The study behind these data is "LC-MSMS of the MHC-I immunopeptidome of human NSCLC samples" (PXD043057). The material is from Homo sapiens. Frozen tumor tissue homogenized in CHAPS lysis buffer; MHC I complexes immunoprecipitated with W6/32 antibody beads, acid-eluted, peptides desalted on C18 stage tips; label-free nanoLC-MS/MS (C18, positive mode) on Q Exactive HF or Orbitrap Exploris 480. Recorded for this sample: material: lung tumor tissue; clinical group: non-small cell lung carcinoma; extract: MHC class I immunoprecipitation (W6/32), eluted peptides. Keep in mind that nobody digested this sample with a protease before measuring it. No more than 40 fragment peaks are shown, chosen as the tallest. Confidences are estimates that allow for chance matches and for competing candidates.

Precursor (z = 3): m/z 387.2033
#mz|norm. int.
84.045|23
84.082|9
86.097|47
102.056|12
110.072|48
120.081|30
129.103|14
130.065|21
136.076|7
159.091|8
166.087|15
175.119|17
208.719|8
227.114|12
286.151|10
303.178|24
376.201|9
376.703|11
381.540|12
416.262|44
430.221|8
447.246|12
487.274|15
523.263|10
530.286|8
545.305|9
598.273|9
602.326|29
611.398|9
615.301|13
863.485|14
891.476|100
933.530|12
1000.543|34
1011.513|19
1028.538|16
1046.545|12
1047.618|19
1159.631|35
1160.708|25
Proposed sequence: SRWQGELQR 99%
Mods: none | Chemical formula: C49H78N18O15 | Calculated monoisotopic mass: 1158.5894 Da | Mass error: -1.1 ppm | Share of listed intensity explained: 33% | Bonds covered: 6 of 8 | Taxon: Homo sapiens
Fragment matches:
m/z 84.045: imm. E-H2O
m/z 86.097: imm. L/I
m/z 102.056: imm. E
m/z 159.091: imm. W
m/z 175.119: y1
m/z 227.114: b2-NH3
m/z 286.151: y2-NH3
m/z 303.178: y2
m/z 416.262: y3
m/z 430.221: b3
m/z 545.305: y4
m/z 598.273: b5-NH3
m/z 602.326: y5
m/z 615.301: b5